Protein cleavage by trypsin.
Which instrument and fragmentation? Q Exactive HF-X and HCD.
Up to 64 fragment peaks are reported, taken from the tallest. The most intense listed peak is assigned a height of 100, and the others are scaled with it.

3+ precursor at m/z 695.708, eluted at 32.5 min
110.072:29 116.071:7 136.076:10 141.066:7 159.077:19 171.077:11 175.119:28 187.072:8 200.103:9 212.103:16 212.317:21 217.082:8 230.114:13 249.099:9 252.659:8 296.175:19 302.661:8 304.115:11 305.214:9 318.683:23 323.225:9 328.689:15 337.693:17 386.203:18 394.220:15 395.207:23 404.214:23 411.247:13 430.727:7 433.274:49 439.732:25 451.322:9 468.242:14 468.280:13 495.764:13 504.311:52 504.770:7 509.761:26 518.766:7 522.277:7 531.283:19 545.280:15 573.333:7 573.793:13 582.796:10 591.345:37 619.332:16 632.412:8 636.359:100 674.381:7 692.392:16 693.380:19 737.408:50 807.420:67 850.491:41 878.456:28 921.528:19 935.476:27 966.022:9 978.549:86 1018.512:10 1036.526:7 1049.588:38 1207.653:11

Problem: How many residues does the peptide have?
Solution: The peptide is 18 residues long.

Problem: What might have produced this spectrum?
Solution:
1) (+304.21)-QASTDAGTAGALTPQHVR [firm, 99%]

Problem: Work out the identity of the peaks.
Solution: 110.072 immonium H, 141.066 internal AS-H2O, 159.077 internal AS, 175.119 y1+, 187.072 internal DA, 200.103 internal AGA, 212.103 internal AGT-H2O, 217.082 internal TD, 230.114 internal AGT, 304.115 internal STD, 305.214 tag ion, 318.683 y5++, 394.220 y3-NH3+, 411.247 y3+, 433.274 b1+, 504.311 b2+, 522.277 y4-NH3+, 573.333 b3-H2O+, 591.345 b3+, 619.332 y5-NH3+, 636.359 y5+, 674.381 b4-H2O+, 692.392 b4+, 737.408 y6+, 807.420 b5+, 850.491 y7+, 878.456 b6+, 921.528 y8+, 935.476 b7+, 978.549 y9+, 1018.512 b8-H2O+, 1036.526 b8+, 1049.588 y10+, 1207.653 y12+

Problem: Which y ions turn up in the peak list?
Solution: y1, y3, y5, y6, y7, y8, y9, y10 and y12.

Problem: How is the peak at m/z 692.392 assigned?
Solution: The ion observed at m/z 692.392 is b4+. It represents the first 4 residues (QAST), charge 1+.

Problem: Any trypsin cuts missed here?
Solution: Count: 0.